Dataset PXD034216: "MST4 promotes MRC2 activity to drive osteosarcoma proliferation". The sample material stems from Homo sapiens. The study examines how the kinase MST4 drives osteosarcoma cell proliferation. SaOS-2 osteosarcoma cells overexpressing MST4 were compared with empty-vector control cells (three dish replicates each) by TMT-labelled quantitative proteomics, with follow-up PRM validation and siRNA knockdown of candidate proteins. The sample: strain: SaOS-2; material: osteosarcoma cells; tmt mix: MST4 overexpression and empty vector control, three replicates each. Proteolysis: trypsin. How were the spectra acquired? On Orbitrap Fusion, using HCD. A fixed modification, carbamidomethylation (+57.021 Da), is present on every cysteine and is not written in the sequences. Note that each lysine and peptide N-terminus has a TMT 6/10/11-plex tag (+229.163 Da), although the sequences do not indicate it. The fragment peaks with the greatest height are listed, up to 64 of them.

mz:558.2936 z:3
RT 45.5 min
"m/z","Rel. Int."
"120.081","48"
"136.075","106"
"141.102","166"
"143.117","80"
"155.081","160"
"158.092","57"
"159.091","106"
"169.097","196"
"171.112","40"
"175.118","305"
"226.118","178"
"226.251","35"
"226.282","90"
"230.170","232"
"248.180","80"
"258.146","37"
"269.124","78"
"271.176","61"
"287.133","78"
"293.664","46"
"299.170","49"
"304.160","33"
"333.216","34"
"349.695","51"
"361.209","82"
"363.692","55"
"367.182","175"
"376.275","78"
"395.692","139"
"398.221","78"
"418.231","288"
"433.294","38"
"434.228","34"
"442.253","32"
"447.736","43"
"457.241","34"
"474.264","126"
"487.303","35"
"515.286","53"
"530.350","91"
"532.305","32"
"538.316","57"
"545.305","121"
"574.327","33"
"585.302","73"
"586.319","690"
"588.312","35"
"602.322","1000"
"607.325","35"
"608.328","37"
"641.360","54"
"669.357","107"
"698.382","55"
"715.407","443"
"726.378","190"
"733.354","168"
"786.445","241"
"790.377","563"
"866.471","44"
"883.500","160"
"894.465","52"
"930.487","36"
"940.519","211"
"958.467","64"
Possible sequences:
1. MGPAM[+15.9949]GPALGAGIER - 99%
Modifications: oxidation on M5; Elemental formula: C68[13C]4H122N19[15N]O21S2; Monoisotopic mass: 1671.8639 Da; Error: -3.0 ppm; Explained intensity: 78%; Precursor neutral mass: 1671.859 Da
Peak annotations:
ion	m/z
y6	602.322
b4	586.319
b6	790.377
y7	715.407
y1	175.118
b2	418.231
y8	786.445
whole tag	230.170
y10	940.519
int. PA	169.097
b6-CH4SO	726.378
int. GPA	226.118
b5	733.354
int. PA-CO	141.102
int. GP	155.081
y9	883.500
y4	474.264
y5	545.305
b5-CH4SO	669.357
b1	361.209
int. LG-CO	143.117
y2-NH3	287.133
y6-NH3	585.302
b8	958.467
y1-NH3	158.092
y7-NH3	698.382
b3	515.286
b8-CH4SO	894.465
y7-NH3++	349.695
int. LGAG	299.170
y9-NH3	866.471
int. LG	171.112
a1	333.216
y4-NH3	457.241
y2	304.160
y9++	442.253